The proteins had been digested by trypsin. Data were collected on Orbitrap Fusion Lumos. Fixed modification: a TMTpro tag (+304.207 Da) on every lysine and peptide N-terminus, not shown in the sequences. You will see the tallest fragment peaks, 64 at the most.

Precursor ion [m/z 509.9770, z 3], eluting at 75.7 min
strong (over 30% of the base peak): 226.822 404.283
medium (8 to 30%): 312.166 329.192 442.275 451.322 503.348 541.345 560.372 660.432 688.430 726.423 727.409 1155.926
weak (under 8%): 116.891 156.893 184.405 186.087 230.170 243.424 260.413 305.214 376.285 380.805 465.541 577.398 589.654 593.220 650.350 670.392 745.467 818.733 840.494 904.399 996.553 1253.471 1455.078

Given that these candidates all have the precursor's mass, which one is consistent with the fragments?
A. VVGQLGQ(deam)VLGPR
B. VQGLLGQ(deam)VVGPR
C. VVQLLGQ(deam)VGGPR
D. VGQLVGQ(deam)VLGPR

Option A. The number of matched b and y ions is 10 for A, 2 for B, 3 for C and 6 for D.

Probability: 0.98
Peaks accounted for: [(329.192, "y3"), (442.275, "y4"), (541.345, "y5"), (670.392, "y6"), (727.409, "y7"), (840.494, "y8"), (404.283, "b1"), (503.348, "b2"), (560.372, "b3"), (688.430, "b4"), (312.166, "y3-NH3"), (376.285, "a1"), (660.432, "a4"), (186.087, "internal-GQ"), (305.214, "whole tag")]